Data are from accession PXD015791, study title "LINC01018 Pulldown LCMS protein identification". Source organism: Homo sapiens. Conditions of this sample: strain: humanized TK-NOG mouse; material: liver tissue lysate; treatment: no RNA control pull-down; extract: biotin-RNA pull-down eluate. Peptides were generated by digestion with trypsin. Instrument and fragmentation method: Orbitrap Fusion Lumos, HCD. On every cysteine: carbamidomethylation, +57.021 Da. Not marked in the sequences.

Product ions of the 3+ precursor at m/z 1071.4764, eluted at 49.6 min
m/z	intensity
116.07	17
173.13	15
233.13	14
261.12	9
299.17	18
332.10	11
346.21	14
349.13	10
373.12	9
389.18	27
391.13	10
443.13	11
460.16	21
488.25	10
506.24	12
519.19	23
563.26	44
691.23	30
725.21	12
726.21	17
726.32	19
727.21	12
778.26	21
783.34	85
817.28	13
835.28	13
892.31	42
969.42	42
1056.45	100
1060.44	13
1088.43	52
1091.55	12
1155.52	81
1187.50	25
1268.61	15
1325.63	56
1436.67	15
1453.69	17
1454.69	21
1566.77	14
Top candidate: unassigned
Observed mass: 3211.407 Da